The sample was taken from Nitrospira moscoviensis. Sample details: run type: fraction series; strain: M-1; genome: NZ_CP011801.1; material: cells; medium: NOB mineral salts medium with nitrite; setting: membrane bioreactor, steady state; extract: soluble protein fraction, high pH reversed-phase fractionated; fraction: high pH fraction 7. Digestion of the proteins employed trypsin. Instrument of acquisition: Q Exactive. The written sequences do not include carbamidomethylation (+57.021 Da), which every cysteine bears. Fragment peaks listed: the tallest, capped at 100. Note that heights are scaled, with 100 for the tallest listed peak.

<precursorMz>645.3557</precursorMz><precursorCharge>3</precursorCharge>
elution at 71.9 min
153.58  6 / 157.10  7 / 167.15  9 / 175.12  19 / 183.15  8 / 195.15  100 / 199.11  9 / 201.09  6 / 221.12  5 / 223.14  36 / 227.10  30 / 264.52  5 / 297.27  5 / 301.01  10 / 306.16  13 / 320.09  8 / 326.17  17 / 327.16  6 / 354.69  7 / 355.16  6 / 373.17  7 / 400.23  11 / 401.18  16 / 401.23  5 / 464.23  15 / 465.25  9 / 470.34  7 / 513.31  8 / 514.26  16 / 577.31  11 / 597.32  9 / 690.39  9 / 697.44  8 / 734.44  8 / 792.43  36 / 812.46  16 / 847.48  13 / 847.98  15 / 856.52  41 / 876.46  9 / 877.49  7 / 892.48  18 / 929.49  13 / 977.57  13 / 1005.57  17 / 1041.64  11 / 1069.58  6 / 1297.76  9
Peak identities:
* 792.43 = y7
* 175.12 = y1
* 892.48 = b8
* 326.17 = internal DIP
* 1005.57 = b9
* 514.26 = b4
* 401.18 = b3
* 306.16 = b5^2
* 977.57 = a9
* 929.49 = y8
* 465.25 = y8^2
* 354.69 = b6^2
Candidate peptides:
  REDIPPLALHFIAQSAR (99%)
PTMs: none; Backbone bonds with an ion: 8 of 16; Protein: Transcriptional regulator, NifA subfamily, Fis Family (NITMOv2_4144, A0A0K2GHW8); Organism: Nitrospira moscoviensis; Neutral mass: 1933.045 Da